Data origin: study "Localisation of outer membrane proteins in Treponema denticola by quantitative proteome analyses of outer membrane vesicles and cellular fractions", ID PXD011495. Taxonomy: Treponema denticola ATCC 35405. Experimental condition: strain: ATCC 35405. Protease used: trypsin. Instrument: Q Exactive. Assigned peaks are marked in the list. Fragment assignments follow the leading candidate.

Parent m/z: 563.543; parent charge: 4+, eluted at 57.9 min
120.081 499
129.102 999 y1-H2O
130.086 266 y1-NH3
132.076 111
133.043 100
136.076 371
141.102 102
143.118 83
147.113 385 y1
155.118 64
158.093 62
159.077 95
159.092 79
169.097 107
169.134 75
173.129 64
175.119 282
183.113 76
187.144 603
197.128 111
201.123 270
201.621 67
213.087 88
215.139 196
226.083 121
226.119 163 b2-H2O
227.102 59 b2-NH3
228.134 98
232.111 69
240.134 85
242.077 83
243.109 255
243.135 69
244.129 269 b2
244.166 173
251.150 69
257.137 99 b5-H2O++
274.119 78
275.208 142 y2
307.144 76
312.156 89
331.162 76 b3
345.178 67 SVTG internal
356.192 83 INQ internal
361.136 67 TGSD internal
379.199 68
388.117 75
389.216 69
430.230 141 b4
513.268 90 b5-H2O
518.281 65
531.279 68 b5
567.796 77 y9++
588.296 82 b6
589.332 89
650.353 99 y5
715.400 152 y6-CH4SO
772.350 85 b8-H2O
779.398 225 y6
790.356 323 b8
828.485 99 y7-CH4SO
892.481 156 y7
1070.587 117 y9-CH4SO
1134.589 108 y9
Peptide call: KDSVTGSDLTINQIEEM[Oxidation]VKK (firm)
Modifications: oxidation on M17
Explained intensity: 47%
Bond coverage: 12 of 19
Organism: Treponema denticola
Order not shown by the fragments: K1-D2, S7-D8, L9-I11, N12-Q13, E16-V18